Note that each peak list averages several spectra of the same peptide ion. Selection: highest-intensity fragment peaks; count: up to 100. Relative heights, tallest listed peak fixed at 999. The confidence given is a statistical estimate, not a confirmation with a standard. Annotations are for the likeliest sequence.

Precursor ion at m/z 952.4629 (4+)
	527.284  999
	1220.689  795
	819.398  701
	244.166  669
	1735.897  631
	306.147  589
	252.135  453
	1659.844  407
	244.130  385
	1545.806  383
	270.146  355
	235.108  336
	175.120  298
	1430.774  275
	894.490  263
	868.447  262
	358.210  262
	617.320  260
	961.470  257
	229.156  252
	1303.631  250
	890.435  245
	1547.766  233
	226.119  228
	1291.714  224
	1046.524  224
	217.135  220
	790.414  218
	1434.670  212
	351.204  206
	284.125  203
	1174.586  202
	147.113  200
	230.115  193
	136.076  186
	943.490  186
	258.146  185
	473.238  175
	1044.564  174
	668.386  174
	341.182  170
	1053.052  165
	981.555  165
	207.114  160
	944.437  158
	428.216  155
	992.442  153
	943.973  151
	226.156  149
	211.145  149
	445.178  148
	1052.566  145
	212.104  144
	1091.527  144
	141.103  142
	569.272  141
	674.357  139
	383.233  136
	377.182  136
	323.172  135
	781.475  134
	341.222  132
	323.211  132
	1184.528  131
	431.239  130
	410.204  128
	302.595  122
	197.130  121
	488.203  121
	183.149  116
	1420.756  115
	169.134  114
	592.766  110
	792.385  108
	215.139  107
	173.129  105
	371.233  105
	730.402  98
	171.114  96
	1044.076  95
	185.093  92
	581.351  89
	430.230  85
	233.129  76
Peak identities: {"175.120": "y1", "581.351": "y5", "668.386": "y6", "781.475": "y7", "981.555": "y9", "1052.566": "y10", "1220.689": "y12", "1291.714": "y13", "431.239": "y13(3+)", "1420.756": "y14", "1735.897": "y17", "868.447": "y17(2+)", "235.108": "b2", "306.147": "b3", "377.182": "b4", "992.442": "b9", "207.114": "a2", "252.135": "int PAT-H2O", "258.146": "int ISG", "270.146": "int PAT", "341.182": "int APAT", "445.178": "int PSME", "488.203": "int PMMQ", "136.076": "imm(Y)"}
Possible peptides: {"AYAAPMMQQPAQSN[+0.9840]AAAPATVPSMEAPAAAEISGHIVR": 0.90}
Modifications: deamidation on N14
Molecular formula: C163H260N46O53S3
Backbone bonds with an ion: 14 of 37
Protein match: Biotin carboxyl carrier protein of acetyl-CoA carboxylase (accB, P0ABD8)
Residues: 47-84

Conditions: Source species: Escherichia coli. Ions fragmented via HCD.